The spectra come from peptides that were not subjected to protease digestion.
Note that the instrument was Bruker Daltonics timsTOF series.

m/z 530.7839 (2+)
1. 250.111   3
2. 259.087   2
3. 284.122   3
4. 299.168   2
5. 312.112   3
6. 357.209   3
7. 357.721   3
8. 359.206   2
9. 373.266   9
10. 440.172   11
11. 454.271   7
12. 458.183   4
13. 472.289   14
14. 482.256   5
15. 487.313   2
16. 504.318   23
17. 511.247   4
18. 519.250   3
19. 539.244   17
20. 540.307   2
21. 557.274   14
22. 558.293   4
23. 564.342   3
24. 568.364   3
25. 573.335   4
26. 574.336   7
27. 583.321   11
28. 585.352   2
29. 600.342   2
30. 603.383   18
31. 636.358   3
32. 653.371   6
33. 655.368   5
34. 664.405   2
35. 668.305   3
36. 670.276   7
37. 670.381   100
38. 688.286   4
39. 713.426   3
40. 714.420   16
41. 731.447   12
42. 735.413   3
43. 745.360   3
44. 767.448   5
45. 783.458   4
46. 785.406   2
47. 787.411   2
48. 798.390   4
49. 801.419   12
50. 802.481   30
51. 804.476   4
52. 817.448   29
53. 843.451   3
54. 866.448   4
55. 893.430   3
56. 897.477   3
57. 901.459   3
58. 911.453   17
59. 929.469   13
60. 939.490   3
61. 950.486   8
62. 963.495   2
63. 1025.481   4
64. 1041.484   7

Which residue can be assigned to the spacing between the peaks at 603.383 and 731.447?
The interval measures 128.064 and matches glutamine (Q), residue mass 128.059.

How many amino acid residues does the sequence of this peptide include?
It contains 9 residues.

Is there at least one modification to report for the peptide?
Nope.

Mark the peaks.
259.087 = b2; 299.168 = internal-AQV; 312.112 = b3-H2O; 357.721 = y6-NH3++; 359.206 = internal-VMK; 440.172 = b4-H2O; 458.183 = b4; 472.289 = internal-VMKL; 504.318 = y4; 539.244 = b5-H2O; 603.383 = y5; 670.276 = b6-H2O; 688.286 = b6; 714.420 = y6-NH3; 731.447 = y6; 798.390 = b7-H2O; 802.481 = y7; 911.453 = b8-H2O; 929.469 = b8

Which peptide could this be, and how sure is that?
#1 EEAQVMKLL | 0.99

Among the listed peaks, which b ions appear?
b2, b4, b6 and b8.